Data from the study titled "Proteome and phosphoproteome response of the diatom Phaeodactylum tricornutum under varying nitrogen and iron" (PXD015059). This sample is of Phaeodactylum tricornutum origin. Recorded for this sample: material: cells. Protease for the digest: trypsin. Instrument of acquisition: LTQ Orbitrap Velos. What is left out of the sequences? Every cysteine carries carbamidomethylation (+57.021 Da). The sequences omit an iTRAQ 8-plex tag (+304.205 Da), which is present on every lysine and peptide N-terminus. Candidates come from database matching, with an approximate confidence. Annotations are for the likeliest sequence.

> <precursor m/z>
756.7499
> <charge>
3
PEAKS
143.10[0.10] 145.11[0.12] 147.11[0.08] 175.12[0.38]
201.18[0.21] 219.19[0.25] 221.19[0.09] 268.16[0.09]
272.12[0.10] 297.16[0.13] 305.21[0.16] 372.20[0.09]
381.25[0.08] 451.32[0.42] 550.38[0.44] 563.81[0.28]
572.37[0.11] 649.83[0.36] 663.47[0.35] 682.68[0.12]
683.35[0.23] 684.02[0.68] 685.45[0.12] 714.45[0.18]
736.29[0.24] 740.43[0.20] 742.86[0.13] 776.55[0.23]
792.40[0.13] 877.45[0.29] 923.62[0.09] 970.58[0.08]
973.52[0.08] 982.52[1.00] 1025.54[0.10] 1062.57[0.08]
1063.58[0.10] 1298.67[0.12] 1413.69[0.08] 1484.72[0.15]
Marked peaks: 175.12 y_1; 305.21 tag ion; 563.81 y_6++; 572.37 b_3; 649.83 y_8++; 685.45 b_4; 742.86 y_10++; 792.40 y_11++; 877.45 y_13++; 970.58 b_7; 1298.67 y_8; 1413.69 y_9; 1484.72 y_10
Candidates: {"PLGLVADGDQEKFDR": "99%"}
PTMs: only the fixed ones
Molecular formula: C86[13C]14H162N26[15N]2O31
Calculated mass: 2267.2371 Da
Error: -4.1 ppm
Share of listed intensity explained: 29%
Bond coverage: 8 of 14
Observed mass: 2267.228 Da
Residues whose order the peaks leave open: P1-L2, G8-D9, Q10-D14